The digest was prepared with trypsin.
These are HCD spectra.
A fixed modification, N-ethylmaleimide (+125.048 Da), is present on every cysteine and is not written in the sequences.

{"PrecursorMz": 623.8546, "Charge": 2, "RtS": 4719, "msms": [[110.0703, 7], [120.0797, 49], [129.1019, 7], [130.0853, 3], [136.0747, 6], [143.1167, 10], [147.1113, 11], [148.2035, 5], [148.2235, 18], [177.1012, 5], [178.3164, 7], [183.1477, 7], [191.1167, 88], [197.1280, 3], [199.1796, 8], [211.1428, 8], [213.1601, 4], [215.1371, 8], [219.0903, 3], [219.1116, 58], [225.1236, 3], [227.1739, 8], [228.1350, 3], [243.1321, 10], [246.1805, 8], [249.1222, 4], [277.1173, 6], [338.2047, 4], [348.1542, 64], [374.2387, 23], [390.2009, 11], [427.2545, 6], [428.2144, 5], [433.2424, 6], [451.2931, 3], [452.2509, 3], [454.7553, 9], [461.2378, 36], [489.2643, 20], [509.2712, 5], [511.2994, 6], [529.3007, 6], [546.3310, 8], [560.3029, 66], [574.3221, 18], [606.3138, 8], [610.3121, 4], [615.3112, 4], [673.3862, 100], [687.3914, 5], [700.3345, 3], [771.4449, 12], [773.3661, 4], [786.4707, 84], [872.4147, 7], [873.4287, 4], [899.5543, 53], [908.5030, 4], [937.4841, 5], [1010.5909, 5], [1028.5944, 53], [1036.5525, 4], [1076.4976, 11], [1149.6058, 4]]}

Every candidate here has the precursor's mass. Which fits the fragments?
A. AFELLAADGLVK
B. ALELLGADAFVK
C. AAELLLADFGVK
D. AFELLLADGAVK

AFELLLADGAVK, candidate D. Series b and y, matched ions: 10 for A, 3 for B, 2 for C and 13 for D.

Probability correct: 99%
Ion assignments: [(120.0797, "immonium F"), (129.1019, "y1-H2O"), (130.0853, "y1-NH3"), (147.1113, "y1"), (191.1167, "a2"), (199.1796, "internal LL-CO"), (215.1371, "internal EL-CO"), (219.1116, "b2"), (225.1236, "internal EL-H2O"), (227.1739, "internal LL"), (228.1350, "internal GAV"), (243.1321, "internal EL"), (246.1805, "y2"), (249.1222, "internal FE-CO"), (277.1173, "internal FE"), (348.1542, "b3"), (374.2387, "y4"), (390.2009, "internal FEL"), (433.2424, "a4"), (461.2378, "b4"), (489.2643, "y5"), (546.3310, "a5"), (560.3029, "y6"), (574.3221, "b5"), (673.3862, "y7"), (786.4707, "y8"), (899.5543, "y9"), (1010.5909, "y10-H2O"), (1028.5944, "y10")]